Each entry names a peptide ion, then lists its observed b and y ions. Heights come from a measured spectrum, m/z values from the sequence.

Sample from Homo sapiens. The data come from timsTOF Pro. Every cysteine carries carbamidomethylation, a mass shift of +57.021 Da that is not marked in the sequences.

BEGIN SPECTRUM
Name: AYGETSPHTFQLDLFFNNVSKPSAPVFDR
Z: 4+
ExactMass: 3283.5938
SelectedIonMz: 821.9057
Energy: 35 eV
292.129[1.00] = b3
421.172[0.62] = b4
508.780[0.97] = y9++
522.219[0.97] = b5
546.243[0.97] = b10++
552.296[0.61] = y10++
601.830[0.55] = y11++
610.273[0.62] = b11++
715.873[0.47] = y13++
724.328[0.72] = b13++
780.870[0.89] = b14++
789.407[0.59] = y14++
791.405[0.37] = y7
862.941[0.50] = y15++
888.457[0.56] = y8
919.483[0.99] = y16++
976.997[0.58] = y17++
1016.552[0.38] = y9
1033.539[0.07] = y18++
1091.479[0.78] = b10
1103.584[0.31] = y10
END SPECTRUM

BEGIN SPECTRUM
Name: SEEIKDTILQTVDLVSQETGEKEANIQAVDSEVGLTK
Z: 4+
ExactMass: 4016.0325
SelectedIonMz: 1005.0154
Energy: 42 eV
630.346[0.63] = y12++
722.886[0.70] = y14++
803.378[0.75] = b7
842.954[0.75] = b15++
886.470[0.80] = b16++
916.462[0.44] = b8
947.504[0.76] = y9
1018.542[0.24] = y10
1059.532[0.49] = y20++
1158.576[1.00] = b21++
1167.077[0.51] = y22++
1216.611[0.57] = y23++
1380.201[0.40] = y26++
END SPECTRUM

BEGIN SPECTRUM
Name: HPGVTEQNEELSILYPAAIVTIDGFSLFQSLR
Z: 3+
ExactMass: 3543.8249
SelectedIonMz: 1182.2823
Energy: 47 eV
503.294[0.30] = y4
617.789[0.73] = b11++
650.362[0.59] = y5
661.305[0.94] = b12++
717.847[0.74] = b13++
763.446[0.44] = y6
774.389[0.64] = b14++
850.478[0.27] = y7
855.920[0.84] = b15++
863.401[0.51] = b8
904.447[1.00] = b16++
918.007[0.82] = y17++
1054.568[0.36] = y9
1169.595[0.56] = y10
1383.727[0.17] = y12
END SPECTRUM

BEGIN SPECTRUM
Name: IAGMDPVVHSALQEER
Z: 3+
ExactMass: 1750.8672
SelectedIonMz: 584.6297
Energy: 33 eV
485.241[0.86] = y8++
534.775[0.61] = y9++
561.263[0.39] = y4
584.309[0.90] = y10++
632.836[1.00] = y11++
745.384[0.49] = y6
784.380[0.88] = y14++
832.416[0.38] = y7
969.475[0.74] = y8
1264.664[0.30] = y11
END SPECTRUM

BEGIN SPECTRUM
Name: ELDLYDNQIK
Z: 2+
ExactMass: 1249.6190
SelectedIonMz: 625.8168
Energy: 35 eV
358.161[0.91] = b3
388.255[0.09] = y3
471.245[0.51] = b4
617.325[1.00] = y5
634.308[0.68] = b5
749.335[0.46] = b6
780.389[0.97] = y6
893.473[0.30] = y7
1008.500[0.48] = y8
1121.584[0.11] = y9
END SPECTRUM

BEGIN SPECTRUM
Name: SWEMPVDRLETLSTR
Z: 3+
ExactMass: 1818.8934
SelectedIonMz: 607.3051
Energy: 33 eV
274.119[0.51] = b2
403.161[0.28] = b3
488.283[0.59] = y8++
577.330[0.33] = y5
595.330[0.59] = y10++
643.857[1.00] = y11++
709.377[0.40] = y12++
773.898[0.61] = y13++
819.457[0.35] = y7
866.938[0.46] = y14++
1189.654[0.05] = y10
END SPECTRUM

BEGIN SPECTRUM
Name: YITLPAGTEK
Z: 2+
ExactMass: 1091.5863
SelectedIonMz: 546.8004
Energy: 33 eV
276.155[0.21] = y2
277.155[0.30] = b2
377.203[0.25] = y3
378.202[0.32] = b3
434.225[0.30] = y4
505.262[0.19] = y5
602.314[1.00] = y6
715.398[0.14] = y7
716.398[0.22] = b7
816.446[0.77] = y8
817.445[0.04] = b8
929.530[0.14] = y9
END SPECTRUM

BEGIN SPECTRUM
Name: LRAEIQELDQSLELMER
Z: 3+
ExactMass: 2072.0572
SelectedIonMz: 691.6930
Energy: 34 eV
304.162[0.51] = y2
420.732[0.66] = b7++
435.202[0.52] = y3
470.272[0.49] = b4
548.286[0.17] = y4
583.356[0.79] = b5
642.333[0.08] = b11++
677.329[0.43] = y5
698.875[0.62] = b12++
711.415[0.86] = b6
790.413[0.32] = y6
840.457[1.00] = b7
877.445[0.83] = y7
953.541[0.65] = b8
1005.503[0.46] = y8
1068.568[0.37] = b9
1120.530[0.42] = y9
1196.627[0.07] = b10
1233.614[0.55] = y10
1490.716[0.21] = y12
END SPECTRUM

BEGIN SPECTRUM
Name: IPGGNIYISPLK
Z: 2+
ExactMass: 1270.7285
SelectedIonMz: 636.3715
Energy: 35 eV
357.250[1.00] = y3
439.230[0.42] = b5
444.282[0.19] = y4
557.366[0.44] = y5
715.377[0.35] = b7
720.429[0.71] = y6
833.513[0.24] = y7
915.493[0.49] = b9
947.556[0.11] = y8
1004.578[0.15] = y9
1061.599[0.35] = y10
1158.652[0.32] = y11
END SPECTRUM

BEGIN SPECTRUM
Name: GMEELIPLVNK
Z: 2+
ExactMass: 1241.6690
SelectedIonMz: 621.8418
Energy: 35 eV
261.156[0.56] = y2
318.112[0.23] = b3
360.224[0.33] = y3
447.154[0.34] = b4
560.238[0.30] = b5
570.361[1.00] = y5
683.445[0.24] = y6
796.529[0.21] = y7
925.572[0.64] = y8
1054.614[0.38] = y9
END SPECTRUM

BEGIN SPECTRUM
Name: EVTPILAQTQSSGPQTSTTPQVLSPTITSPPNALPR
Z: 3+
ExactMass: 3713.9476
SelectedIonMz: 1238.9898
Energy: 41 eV
272.172[0.47] = y2
385.256[0.40] = y3
540.303[0.50] = b5
632.356[0.84] = y12++
653.387[0.41] = b6
667.389[0.70] = y6
732.414[1.00] = y14++
764.441[0.86] = y7
851.473[0.22] = y8
852.483[0.36] = b8
894.504[0.51] = y17++
945.028[0.64] = y18++
952.521[0.30] = y9
1166.653[0.54] = y11
1255.653[0.27] = b12
1263.706[0.34] = y12
1312.674[0.34] = b13
1350.738[0.20] = y13
1531.791[0.06] = y30++
1693.402[0.06] = y33++
END SPECTRUM

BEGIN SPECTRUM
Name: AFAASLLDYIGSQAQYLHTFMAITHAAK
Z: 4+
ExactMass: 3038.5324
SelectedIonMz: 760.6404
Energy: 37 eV
290.150[0.55] = b3
361.187[0.55] = b4
426.246[1.00] = y4
448.219[0.16] = b5
527.294[0.59] = y5
561.303[0.86] = b6
614.319[0.84] = y11++
640.378[0.46] = y6
674.387[0.57] = b7
711.415[0.29] = y7
752.392[0.67] = y13++
789.414[0.57] = b8
816.422[0.53] = y14++
842.455[0.35] = y8
851.940[0.41] = y15++
915.970[0.65] = y16++
952.477[0.26] = b9
959.486[0.07] = y17++
987.996[0.65] = y18++
989.524[0.57] = y9
1044.538[0.81] = y19++
1090.571[0.32] = y10
1099.549[0.75] = b20++
1126.070[0.82] = y20++
1183.583[0.49] = y21++
1227.630[0.36] = y11
END SPECTRUM